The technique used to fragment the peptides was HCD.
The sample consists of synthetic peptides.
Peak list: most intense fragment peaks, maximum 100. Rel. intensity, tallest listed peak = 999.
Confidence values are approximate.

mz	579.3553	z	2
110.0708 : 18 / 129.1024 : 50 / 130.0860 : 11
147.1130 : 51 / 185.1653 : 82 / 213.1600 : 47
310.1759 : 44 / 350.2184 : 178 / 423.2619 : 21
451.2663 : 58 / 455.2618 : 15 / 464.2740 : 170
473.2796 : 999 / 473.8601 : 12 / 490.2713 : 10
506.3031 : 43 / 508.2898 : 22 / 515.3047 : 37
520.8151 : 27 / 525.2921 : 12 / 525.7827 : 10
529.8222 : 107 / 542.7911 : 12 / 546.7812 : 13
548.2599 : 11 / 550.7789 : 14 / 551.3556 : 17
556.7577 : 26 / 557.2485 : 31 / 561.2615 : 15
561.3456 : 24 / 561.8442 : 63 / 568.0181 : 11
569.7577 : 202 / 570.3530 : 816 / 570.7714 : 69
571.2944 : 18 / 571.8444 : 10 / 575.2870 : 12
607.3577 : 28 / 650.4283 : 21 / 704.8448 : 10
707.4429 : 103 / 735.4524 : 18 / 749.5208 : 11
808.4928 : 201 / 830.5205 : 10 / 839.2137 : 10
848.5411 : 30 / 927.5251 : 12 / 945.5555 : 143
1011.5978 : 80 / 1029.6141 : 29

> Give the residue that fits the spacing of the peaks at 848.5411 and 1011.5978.
A gap of 163.0567 fits tyrosine (Y), residue mass 163.0633.

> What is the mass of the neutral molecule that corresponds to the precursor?
The calculation (m/z − 1.00728) × 2 returns 1156.696 Da.

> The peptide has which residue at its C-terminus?
It is lysine (K).

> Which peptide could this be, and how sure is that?
VIHTGVKLYK
Match probability: 0.99
Other possibilities: n/a

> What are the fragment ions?
110.0708,imm(H)
129.1024,y1-H2O
130.0860,y1-NH3
147.1130,y1
185.1653,a2
213.1600,b2
310.1759,y2
350.2184,b3
423.2619,y3
451.2663,b4
464.2740,y8-H2O²⁺
473.2796,y8²⁺
506.3031,b9²⁺
508.2898,b5
520.8151,y9-H2O²⁺
529.8222,y9²⁺
551.3556,y4
570.3530,parent-H2O²⁺
607.3577,b6
650.4283,y5
707.4429,y6
735.4524,b7
808.4928,y7
830.5205,b8-H2O
848.5411,b8
945.5555,y8
1011.5978,b9

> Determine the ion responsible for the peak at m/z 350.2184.
The peak at m/z 350.2184 belongs to b3, i.e. the first 3 residues (VIH), charge 1+.

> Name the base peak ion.
At m/z 473.2796 the ion is y8²⁺, which denotes the last 8 residues (HTGVKLYK), charge 2+.